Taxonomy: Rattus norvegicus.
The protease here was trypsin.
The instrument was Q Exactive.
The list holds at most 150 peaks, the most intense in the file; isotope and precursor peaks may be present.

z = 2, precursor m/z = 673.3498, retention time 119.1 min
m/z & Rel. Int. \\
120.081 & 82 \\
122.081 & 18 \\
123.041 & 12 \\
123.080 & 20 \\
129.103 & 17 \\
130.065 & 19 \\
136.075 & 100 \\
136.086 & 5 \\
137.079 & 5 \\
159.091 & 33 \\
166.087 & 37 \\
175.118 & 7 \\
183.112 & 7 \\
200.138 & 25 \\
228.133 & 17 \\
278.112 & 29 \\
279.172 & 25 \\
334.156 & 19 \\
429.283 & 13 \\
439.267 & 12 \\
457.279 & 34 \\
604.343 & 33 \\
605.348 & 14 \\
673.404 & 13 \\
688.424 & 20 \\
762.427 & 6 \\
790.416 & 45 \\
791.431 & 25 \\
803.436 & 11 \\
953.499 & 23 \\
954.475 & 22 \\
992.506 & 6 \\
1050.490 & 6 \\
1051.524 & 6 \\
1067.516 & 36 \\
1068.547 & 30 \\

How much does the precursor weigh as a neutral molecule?
1344.685 Da, from (m/z − 1.00728) × 2.

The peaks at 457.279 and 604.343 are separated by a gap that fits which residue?
The gap is 147.064, which matches phenylalanine (F), residue mass 147.068.

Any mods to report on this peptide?
None.

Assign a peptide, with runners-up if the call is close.
KGTAVFWYNLF, 0.99

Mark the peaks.
120.081 [immonium F], 136.075 [immonium Y], 137.079 [immonium Y 13C], 159.091 [immonium W], 166.087 [y1], 278.112 [int YN], 279.172 [y2], 334.156 [int FW], 429.283 [a5], 439.267 [b5-H2O], 457.279 [b5], 604.343 [b6], 605.348 [b6 13C], 790.416 [b7], 953.499 [b8], 1050.490 [b9-NH3], 1067.516 [b9]

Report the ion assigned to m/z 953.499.
The ion b8 accounts for m/z 953.499: the first 8 residues (KGTAVFWY), charge 1+.

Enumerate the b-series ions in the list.
b5, b6, b7, b8 and b9.